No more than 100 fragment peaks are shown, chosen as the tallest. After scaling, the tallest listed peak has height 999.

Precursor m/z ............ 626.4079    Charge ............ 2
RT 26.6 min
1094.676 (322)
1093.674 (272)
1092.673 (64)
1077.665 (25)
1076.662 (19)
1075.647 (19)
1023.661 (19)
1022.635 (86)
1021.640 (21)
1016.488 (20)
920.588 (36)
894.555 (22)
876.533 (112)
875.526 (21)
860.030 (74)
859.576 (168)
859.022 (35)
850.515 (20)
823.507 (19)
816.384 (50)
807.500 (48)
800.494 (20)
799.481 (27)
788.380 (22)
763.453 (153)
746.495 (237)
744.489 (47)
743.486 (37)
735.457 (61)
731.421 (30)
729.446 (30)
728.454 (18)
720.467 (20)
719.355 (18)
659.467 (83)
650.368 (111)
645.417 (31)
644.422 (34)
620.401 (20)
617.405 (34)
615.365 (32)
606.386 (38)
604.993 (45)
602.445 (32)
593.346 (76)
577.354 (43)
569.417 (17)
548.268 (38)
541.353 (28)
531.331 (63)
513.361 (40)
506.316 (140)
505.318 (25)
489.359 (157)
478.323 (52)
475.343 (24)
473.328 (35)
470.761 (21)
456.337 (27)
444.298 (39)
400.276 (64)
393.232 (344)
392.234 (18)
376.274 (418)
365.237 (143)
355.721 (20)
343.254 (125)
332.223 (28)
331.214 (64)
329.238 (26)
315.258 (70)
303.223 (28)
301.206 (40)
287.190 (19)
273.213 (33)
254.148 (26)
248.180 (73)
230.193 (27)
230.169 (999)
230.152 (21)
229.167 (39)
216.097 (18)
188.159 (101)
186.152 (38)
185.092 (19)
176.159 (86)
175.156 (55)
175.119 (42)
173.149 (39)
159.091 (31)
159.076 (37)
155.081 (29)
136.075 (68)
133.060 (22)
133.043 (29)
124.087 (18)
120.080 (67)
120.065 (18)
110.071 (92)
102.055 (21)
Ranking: {"[TMT6plex]-YISGILK[TMT6plex]": "very high"}
Formula: C54[13C]8H104N10[15N]2O14
Calculated mass: 1250.8004 Da
Matched intensity: 49%
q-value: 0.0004
Neutral mass: 1250.801 Da
Order not shown by the fragments: none
Matched peaks: whole tag (230.169), y1 (376.274), b1 (393.232), y5 (746.495), y6 (859.576), y2 (489.359), b5 (763.453), a1 (365.237), b2 (506.316), b6 (876.533), b4 (650.368), y4 (659.467), b3 (593.346), imm. Y (136.075), a5 (735.457), a2 (478.323), prec-H2O++ (617.405), y3 (602.445)

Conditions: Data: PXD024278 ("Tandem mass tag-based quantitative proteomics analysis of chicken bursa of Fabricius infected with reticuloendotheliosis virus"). Source species: Gallus gallus. Sample details: strain: specific-pathogen-free chicken; material: bursa of Fabricius; fraction: 5. The digesting enzyme was trypsin. Acquisition details: instrument Q Exactive Plus, fragmentation HCD.